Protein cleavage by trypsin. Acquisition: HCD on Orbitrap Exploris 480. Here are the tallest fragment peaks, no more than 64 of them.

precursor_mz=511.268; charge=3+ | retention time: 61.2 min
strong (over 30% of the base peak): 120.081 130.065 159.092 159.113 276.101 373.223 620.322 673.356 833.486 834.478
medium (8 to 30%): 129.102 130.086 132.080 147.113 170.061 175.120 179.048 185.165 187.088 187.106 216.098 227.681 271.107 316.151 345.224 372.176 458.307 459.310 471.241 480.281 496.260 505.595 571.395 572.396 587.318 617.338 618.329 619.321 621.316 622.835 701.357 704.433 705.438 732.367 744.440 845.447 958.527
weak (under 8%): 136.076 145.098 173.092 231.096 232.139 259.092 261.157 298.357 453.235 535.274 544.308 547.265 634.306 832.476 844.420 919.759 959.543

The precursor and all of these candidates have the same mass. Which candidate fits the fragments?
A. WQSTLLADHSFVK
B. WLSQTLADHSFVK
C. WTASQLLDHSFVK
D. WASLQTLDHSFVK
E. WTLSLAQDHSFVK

C
Matches among the b and y ions: 5 for A, 5 for B, 9 for C, 6 for D and 6 for E.

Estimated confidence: secure, 99%
Fragment matches:
120.081,imm(F)
129.102,y1-H2O+
130.086,y1-NH3+
147.113,y1+
159.092,imm(W)
480.281,y4+
505.595,p-NH3+++
587.318,y10++
617.338,y5+
622.835,y11++
673.356,y12++
732.367,y6+
845.447,y7+
958.527,y8+